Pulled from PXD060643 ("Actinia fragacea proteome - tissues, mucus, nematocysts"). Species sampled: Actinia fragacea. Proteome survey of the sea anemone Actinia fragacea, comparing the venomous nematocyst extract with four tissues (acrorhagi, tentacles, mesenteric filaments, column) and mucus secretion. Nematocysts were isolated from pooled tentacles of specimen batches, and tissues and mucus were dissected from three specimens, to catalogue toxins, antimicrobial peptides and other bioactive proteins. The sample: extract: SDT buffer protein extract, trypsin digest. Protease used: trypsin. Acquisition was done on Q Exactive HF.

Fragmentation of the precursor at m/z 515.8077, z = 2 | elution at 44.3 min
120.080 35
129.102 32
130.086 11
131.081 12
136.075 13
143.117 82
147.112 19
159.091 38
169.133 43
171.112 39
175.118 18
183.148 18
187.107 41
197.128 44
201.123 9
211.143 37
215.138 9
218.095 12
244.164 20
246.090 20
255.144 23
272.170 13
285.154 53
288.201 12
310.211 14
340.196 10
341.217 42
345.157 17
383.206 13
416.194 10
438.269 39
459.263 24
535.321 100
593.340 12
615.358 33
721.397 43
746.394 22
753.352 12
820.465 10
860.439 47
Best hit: LPVWPPPPK (99%)
Monoisotopic mass: 1029.6011 Da
Mass error: -0.3 ppm
Intensity explained: 43%
Cleavages seen: 8 of 8
Measured neutral mass: 1029.601 Da
Order not shown by the fragments: none
Peak identities: y1-H2O = 129.102, y1-NH3 = 130.086, y1 = 147.112, immonium W = 159.091, a2 = 183.148, b2 = 211.143, y2 = 244.164, b3 = 310.211, y3 = 341.217, PVW internal = 383.206, y4 = 438.269, y8(2+) = 459.263, y5 = 535.321, b5 = 593.340, y6 = 721.397, y7 = 820.465